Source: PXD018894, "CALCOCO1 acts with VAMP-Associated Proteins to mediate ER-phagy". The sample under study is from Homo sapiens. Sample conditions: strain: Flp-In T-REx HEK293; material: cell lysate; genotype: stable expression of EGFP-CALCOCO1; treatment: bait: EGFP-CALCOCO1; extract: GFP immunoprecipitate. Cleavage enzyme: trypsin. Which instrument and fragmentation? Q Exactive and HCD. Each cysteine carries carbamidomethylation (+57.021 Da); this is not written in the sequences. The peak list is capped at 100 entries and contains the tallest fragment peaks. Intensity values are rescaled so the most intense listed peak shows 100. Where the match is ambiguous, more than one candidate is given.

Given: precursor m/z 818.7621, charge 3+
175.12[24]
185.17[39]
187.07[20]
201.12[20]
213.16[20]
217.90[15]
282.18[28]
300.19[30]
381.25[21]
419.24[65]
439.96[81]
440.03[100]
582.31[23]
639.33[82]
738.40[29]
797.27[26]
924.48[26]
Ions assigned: 175.12 [y1 +R], 419.24 [y3 +PF], 582.31 [y4 +Y], 639.33 [y5 +G], 738.40 [y6 +V], 924.48 [y7 +W], 213.16 [b2 +IV], 300.19 [b3 +S], 282.18 [b3-H2O], 381.25 [b4-H2O], 185.17 [a2], 201.12 [internal-IS]
Best match: IVSVISSPSLTSETEWVGYPFR - fairly confident
Modifications: none | Formula: C113H172N26O35 | Calculated mass: 2453.2478 Da | Mass error: +6.8 ppm | Bond coverage: 8 of 21